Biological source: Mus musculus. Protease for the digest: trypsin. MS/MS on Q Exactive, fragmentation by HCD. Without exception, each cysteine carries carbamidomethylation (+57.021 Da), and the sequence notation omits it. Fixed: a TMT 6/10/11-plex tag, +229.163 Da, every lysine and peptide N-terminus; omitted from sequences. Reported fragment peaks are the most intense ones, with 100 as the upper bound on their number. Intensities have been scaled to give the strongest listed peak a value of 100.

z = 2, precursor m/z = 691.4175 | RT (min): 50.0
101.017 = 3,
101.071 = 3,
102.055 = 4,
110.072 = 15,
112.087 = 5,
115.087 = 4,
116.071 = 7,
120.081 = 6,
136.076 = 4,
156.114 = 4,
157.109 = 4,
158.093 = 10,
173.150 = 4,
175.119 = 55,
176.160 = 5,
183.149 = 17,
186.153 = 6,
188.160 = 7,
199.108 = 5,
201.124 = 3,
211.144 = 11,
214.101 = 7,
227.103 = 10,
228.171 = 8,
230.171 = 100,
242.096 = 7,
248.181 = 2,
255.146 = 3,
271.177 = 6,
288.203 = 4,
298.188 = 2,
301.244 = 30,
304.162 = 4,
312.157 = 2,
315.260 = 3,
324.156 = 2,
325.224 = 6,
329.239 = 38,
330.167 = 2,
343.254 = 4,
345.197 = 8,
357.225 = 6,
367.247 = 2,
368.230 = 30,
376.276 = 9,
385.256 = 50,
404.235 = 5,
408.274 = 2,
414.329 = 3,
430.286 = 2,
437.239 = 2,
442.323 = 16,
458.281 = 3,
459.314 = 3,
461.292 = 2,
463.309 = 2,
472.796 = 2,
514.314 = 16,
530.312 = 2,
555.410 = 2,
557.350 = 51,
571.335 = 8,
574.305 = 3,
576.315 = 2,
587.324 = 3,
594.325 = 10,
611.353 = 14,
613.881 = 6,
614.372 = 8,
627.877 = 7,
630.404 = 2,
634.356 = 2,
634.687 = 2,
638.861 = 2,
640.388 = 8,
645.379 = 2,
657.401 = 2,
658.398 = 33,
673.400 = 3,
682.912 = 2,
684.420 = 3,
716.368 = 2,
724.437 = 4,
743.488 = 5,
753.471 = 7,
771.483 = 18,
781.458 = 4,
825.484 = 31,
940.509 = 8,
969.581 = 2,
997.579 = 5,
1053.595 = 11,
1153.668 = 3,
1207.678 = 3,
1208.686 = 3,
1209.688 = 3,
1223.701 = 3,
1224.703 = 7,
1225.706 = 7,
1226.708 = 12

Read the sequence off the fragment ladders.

Precursor m/z 691.4175 at 2+ works out to 1380.820 Da neutral mass.

y series, C-terminal residue first, counted from water plus a proton (19.018):
y1 175.119: +156.101 = R
y2 288.203: +113.084 = L/I
y3 385.256: +97.053 = P
y5 611.353: +226.097 = a gap consistent with E + P
y6 724.437: +113.084 = L/I
y7 825.484: +101.047 = T
y8 940.509: +115.025 = D
y9 1053.595: +113.086 = L/I
Step from the final y ion to the whole peptide (MH+): 328.23 = V with the terminal +229.16

b ladder from the N-terminus, baseline proton = 1.007:
b1 329.239: +328.232 = V with the terminal +229.16
b2 442.323: +113.084 = L/I
b3 557.350: +115.027 = D
b4 658.398: +101.048 = T
b5 771.483: +113.085 = L/I
b7 997.579: +226.096 = a gap consistent with E + P
Last b -> MH+ - H2O (whole peptide): 366.24 = unidentified residues

Reading, N- to C-terminus: VLDTL<226.096>PLR (unresolved stretches are given as masses). I and L are not distinguished.

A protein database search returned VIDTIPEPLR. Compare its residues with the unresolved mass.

- PE: calculated 226.095, observed 226.096
Total: 1380.818 Da calculated, 1380.820 Da from the precursor.

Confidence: confident, 99%
Peaks accounted for:
mz,ion
102.06,imm E
112.09,imm R-NH3
157.11,y1-H2O
158.09,y1-NH3
175.12,y1
183.15,IP-CO internal
199.11,PE-CO internal
211.14,IP internal
227.10,PE internal
230.17,whole tag
271.18,y2-NH3
288.20,y2
301.24,a1
312.16,IDT-H2O internal
324.16,PEP internal
329.24,b1
330.17,IDT internal
367.25,y3-H2O
368.23,y3-NH3
385.26,y3
414.33,a2
437.24,IPEP internal
442.32,b2
557.35,b3
594.33,y5-NH3
611.35,y5
630.40,a4
640.39,b4-H2O
658.40,b4
724.44,y6
743.49,a5
753.47,b5-H2O
771.48,b5
825.48,y7
940.51,y8
969.58,a7
997.58,b7
1053.60,y9